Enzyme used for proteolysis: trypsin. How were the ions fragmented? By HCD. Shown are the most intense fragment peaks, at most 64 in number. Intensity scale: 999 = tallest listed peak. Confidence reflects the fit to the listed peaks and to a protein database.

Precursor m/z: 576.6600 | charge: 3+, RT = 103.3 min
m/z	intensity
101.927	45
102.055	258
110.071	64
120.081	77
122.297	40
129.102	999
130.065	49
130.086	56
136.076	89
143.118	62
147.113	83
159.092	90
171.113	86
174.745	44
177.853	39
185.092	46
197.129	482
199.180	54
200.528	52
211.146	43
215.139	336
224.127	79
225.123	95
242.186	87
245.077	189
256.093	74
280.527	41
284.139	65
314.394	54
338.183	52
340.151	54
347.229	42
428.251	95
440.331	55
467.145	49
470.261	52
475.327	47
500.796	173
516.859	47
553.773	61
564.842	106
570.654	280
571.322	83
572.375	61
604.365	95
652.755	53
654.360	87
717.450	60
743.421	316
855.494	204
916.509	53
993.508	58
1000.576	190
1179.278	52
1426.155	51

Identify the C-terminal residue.
Lysine, i.e. K.

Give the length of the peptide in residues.
The peptide is 14 residues long.

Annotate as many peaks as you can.
129.102 is y1-H2O, 215.139 is a2, 743.421 is y12++, 570.654 is p-H2O+++, 102.055 is a1, 1000.576 is y8, 500.796 is y8++, 564.842 is y9++, 604.365 is y5, 225.123 is b2-H2O, 159.092 is immonium W, 654.360 is int(PWIEK), 147.113 is y1, 717.450 is y6, 993.508 is b8-H2O, 130.086 is y1-NH3, 340.151 is b3-H2O, 475.327 is y4, 347.229 is y3

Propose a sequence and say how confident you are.
#1 ELDELKPWIEKTVK | 0.99

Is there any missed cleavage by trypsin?
1 (after K11).

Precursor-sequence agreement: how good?
Taking 576.6575 as the calculated m/z, the error equals +4.4 ppm.